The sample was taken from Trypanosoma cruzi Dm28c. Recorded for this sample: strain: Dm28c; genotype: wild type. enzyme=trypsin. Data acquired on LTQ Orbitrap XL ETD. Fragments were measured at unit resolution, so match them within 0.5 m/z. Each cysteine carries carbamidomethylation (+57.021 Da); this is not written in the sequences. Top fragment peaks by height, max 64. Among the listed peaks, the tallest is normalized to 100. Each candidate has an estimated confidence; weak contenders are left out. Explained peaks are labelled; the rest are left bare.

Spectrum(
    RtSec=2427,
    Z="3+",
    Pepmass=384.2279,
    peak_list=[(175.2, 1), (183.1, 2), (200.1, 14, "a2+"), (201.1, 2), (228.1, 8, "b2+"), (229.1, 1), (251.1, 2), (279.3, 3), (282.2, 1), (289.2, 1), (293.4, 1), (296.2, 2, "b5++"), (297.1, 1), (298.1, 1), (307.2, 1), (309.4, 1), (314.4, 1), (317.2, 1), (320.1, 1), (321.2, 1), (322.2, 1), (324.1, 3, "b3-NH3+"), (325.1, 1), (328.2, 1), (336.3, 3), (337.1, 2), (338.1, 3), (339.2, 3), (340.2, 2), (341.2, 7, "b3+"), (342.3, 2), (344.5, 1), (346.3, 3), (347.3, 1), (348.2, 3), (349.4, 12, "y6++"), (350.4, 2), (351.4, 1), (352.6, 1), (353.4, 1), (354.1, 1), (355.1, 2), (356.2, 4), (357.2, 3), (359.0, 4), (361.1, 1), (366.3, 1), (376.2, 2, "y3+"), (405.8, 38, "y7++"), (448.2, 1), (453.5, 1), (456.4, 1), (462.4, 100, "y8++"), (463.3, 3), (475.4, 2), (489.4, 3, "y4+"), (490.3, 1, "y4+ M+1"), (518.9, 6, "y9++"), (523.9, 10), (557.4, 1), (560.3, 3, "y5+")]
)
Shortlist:
#1 NLIIHAISNR (high, 99%)
PTMs: none
Formula: C50H87N17O14
Calculated monoisotopic mass: 1149.6618 Da
Precursor mass error: +0.0 ppm
Explained intensity: 68%
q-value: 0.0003
Observed mass: 1149.662 Da
Residues whose order the peaks leave open: S8-R10